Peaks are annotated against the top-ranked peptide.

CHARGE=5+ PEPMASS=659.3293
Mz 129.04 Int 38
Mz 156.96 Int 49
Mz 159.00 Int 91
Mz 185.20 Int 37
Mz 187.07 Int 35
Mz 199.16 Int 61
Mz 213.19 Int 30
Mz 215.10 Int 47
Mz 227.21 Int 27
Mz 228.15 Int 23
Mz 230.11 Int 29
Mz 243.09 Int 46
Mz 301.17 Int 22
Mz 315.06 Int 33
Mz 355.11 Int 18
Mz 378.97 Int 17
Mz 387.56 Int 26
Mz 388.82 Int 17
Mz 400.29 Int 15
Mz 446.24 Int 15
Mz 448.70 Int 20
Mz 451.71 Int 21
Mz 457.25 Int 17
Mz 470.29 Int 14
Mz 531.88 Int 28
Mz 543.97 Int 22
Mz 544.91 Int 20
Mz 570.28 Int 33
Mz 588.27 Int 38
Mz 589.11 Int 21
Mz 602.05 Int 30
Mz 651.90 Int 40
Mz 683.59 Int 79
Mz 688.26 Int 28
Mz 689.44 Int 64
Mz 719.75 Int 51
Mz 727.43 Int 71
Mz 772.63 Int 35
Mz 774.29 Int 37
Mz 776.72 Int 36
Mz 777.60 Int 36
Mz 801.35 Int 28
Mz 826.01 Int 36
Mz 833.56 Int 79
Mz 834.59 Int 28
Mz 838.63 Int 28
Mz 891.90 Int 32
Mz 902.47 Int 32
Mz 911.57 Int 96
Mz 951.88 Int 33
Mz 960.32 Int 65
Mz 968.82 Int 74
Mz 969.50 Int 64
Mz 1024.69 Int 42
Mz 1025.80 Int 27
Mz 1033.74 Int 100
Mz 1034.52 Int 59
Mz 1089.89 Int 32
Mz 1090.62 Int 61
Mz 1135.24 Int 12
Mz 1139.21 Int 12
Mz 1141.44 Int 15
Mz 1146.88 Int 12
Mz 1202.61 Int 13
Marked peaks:
129.04: y1-18
159.00: imm. W
213.19: b2-17
230.11: b2
301.17: b3
400.29: b4
451.71: b8^2+
457.25: b5
570.28: b6-18
588.27: b6
602.05: y9^2+ or y15-18^3+
689.44: y17^3+
774.29: b7
833.56: y13^2+
902.47: b8
911.57: y15^2+
968.82: y16^2+ or b25^3+
1033.74: y17^2+
1089.89: y18^2+
1146.88: y19^2+
1202.61: y9
Possible identities:
- TQAVGMWQVLLEDGVLNHVDQERHFQDK, confident
Modified residues: none
Formula: C144H222N42O45S
Calculated monoisotopic mass: 3291.6095 Da
Bond coverage: 13 of 27
Source protein: Rap guanine nucleotide exchange factor 4 (Rapgef4, Q9EQZ6)
Organism: Mus musculus
Observed mass: 3291.610 Da
Order not shown by the fragments: T1-Q2, E12-D13, G14-V15, L16-V19, D20-K28

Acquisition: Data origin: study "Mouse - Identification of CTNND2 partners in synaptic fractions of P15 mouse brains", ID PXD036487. Material from Mus musculus was analysed. The sample: strain: Swiss; material: brain synaptic membrane fraction; time: postnatal day 15. The enzyme used for digestion was trypsin. Setup: Orbitrap Fusion, HCD. Fragment tolerance: 0.5 m/z.